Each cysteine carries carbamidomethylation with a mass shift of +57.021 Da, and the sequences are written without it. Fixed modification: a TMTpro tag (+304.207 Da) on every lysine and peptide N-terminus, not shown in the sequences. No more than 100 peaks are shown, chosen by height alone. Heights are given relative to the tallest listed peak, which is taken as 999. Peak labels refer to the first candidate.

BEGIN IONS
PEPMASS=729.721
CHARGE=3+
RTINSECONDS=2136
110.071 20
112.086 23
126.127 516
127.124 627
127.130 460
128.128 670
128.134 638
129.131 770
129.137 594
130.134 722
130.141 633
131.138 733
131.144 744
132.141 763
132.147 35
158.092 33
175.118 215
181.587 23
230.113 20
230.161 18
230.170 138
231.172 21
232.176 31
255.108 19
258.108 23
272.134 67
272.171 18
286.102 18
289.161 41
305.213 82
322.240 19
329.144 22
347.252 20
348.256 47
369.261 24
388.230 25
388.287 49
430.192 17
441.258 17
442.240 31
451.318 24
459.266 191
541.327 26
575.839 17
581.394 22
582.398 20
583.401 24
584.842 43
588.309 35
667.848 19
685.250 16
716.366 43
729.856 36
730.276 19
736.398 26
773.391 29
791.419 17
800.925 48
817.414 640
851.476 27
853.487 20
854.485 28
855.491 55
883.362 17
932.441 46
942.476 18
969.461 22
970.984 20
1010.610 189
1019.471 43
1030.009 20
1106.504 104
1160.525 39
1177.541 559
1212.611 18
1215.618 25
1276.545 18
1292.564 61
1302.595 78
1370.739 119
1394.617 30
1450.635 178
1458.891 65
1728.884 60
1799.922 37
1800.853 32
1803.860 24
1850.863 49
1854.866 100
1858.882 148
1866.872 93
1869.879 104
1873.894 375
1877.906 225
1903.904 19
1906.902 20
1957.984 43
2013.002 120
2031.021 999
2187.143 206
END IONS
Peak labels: 175.118 y_1 +R, 289.161 y_2 +N, 388.230 y_3 +V, 459.266 y_4 +A, 588.309 y_5 +E, 716.366 y_6 +Q, 817.414 y_7 +T, 932.441 y_8 +D, 1019.471 y_9 +S, 1106.504 y_10 +S, 1177.541 y_11 +A, 1292.564 y_12 +D, 1450.635 y_14 +GT, 369.261 b_1^2+ +K, 1010.610 b_4 +GTD, 541.327 b_5^2+ +A, 584.842 b_6^2+ +S, 1370.739 b_8 +SD, 736.398 b_9^2+ +T, 1728.884 b_11 +QE, 1799.922 b_12 +A, 158.092 y_1-NH3, 272.134 y_2-NH3, 441.258 y_4-H2O, 442.240 y_4-NH3, 1160.525 y_11-NH3, 575.839 b_6-H2O^2+, 791.419 b_10-H2O^2+, 2187.143 precursor, 230.113 int. TQ, 258.108 int. QE, 329.144 int. QEA, 430.192 int. TQEA, 112.086 imm R-NH3, 305.213 cleaved tag, 126.127 reporter, 127.124 reporter, 127.130 reporter, 128.128 reporter, 128.134 reporter, 129.131 reporter, 129.137 reporter, 130.134 reporter, 130.141 reporter, 131.138 reporter, 131.144 reporter, 132.141 reporter, 132.147 reporter
Suggested sequence: KGTDASSDTQEAVNR
Assignment confidence: confident
Molecular formula: C77[13C]14H153N23[15N]4O34 | Calculated mass: 2186.1424 Da | Explained intensity: 76% | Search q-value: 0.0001 | Protein match: DNA-directed RNA polymerase I subunit RPA34 (Polr1g, Q76KJ5) | Residues: 181-195 | Measured neutral mass: 2186.141 Da

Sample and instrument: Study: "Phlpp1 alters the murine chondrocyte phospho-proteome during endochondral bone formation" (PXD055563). This one is from Mus musculus. Sample conditions: material: chondrocytes; extract: total protein (unenriched); fraction: 12. The enzyme used for digestion was trypsin. Data were collected on Orbitrap Fusion Lumos.